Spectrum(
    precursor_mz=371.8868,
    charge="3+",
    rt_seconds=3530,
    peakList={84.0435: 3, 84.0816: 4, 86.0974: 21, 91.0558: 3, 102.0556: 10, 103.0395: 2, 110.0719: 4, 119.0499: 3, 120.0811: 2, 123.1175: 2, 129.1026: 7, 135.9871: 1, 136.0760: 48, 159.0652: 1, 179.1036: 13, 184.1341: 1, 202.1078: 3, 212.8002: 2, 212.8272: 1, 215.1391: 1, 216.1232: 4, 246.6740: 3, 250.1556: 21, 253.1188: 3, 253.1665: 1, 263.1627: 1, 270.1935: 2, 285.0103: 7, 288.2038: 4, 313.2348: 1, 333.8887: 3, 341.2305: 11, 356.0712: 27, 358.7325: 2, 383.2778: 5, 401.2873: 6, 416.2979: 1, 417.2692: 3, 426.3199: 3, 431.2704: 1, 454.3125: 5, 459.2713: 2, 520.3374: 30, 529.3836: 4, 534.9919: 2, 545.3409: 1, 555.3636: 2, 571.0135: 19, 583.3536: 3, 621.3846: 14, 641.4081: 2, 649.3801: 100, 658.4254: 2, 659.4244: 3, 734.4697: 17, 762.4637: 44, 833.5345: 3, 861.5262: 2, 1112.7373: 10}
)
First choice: RLLHELVYA
Estimated confidence: 99%
Alternative assignments: nothing close
Modifications: none
Calculated mass: 1112.6342 Da
Share of listed intensity explained: 61%
Bond coverage: 6 of 8
Protein: Trafficking protein particle complex subunit 9 (TRAPPC9, Q96Q05)
Location: 462-470
Organism: Homo sapiens
Precursor neutral mass: 1112.639 Da
Peak identities:
- E-H2O immonium, 84.0435
- L/I immonium, 86.0974
- E immonium, 102.0556
- H immonium, 110.0719
- Y immonium, 136.0760
- y2, 253.1188
- b2-NH3, 253.1665
- b2, 270.1935
- b3, 383.2778
- b7^2+, 431.2704
- b4, 520.3374
- a5, 621.3846
- b5, 649.3801
- a6, 734.4697
- b6, 762.4637
- a7, 833.5345
- b7, 861.5262

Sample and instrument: The sample analysed here came from Homo sapiens. The sample: extract: MHC class I immunoprecipitated peptides. Enzyme field: none; sample not digested. Data were collected on orbitrap.